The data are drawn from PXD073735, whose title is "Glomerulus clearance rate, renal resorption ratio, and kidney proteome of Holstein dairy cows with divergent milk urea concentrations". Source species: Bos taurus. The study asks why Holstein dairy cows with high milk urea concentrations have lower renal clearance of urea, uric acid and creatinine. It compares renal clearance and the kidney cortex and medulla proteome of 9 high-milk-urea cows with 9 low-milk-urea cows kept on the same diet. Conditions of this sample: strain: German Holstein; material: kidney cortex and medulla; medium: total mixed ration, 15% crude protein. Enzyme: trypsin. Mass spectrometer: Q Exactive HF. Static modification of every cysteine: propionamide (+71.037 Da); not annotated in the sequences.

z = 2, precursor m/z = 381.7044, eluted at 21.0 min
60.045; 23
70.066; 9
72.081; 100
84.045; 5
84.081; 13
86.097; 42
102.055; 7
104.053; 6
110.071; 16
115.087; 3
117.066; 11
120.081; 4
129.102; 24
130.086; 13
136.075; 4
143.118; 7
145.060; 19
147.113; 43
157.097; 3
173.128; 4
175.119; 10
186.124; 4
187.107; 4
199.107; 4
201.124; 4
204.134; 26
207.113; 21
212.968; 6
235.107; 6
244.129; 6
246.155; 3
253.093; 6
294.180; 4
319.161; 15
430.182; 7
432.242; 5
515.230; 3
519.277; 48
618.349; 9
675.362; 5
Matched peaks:
y1 +K 147.113
y2 +G 204.134
y3 +D 319.161
y4 +L 432.242
y5 +S 519.277
y6 +V 618.349
y7 +G 675.362
b2 +SG 145.060
b3 +V 244.129
y1-H2O 129.102
y1-NH3 130.086
y2-H2O 186.124
y2-NH3 187.107
a1 60.045
a2 117.066
GV internal 157.097
SL-CO internal 173.128
SL internal 201.124
immonium V 72.081
immonium K-NH3 84.081
immonium L/I 86.097
Interpretation: SGVSLDGK
Confidence in the match: confident
Modifications: none | Elemental formula: C31H55N9O13 | Monoisotopic mass: 761.3919 Da | Intensity explained: 76% | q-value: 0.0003 | From protein: Monofunctional C1-tetrahydrofolate synthase, mitochondrial (MTHFD1L, Q0VCR7) | Location: 212-219 | Measured neutral mass: 761.394 Da | Residues the ladder does not order: none